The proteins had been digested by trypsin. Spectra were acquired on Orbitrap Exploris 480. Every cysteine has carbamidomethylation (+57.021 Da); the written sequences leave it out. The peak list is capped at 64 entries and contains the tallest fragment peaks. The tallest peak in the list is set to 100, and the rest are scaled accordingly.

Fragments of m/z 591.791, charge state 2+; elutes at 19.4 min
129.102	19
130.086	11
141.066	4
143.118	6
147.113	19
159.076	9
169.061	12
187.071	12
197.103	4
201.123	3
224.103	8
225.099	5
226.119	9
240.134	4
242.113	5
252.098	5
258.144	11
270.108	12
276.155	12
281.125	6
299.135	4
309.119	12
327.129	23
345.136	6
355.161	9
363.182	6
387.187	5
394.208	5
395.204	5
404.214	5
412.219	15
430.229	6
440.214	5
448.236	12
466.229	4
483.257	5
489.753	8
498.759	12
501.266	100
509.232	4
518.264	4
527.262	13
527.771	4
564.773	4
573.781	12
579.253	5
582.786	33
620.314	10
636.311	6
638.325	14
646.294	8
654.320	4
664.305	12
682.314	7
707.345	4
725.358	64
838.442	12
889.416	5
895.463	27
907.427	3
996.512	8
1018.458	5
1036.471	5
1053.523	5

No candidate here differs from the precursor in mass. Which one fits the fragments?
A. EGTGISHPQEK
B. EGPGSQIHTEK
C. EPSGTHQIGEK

Select A (EGTGISHPQEK).

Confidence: 99%
Fragment assignments: 501.27 y4 | 725.36 y6 | 582.79 prec-18(2+) | 895.46 y8 | 327.13 b4-18 | 147.11 y1 | 129.10 y1-18 | 638.33 y5 | 187.07 b2 | 448.24 y8(2+) | 276.16 y2 | 838.44 y7 | 498.76 y9(2+) | 664.31 b7-18 | 169.06 b2-18 | 270.11 b3-18 | 258.14 y2-18 | 130.09 y1-17 | 620.31 y5-18 | 355.16 int(PQE) | 226.12 int(PQ) | 159.08 a2 | 996.51 y9 | 489.75 y9-18(2+) | 682.31 b7 | 363.18 y6(2+) | 404.21 y3 | 1036.47 b10 | 225.10 int(SH) | 440.21 b5-18 | 483.26 y4-18 | 889.42 b9-18 | 1018.46 b10-18 | 1053.52 y10 | 395.20 int(GISH) | 387.19 y3-17 | 197.10 int(SH-28) | 654.32 a7 | 707.35 y6-18 | 518.26 y10-18(2+) | 201.12 int(IS) | 907.43 b9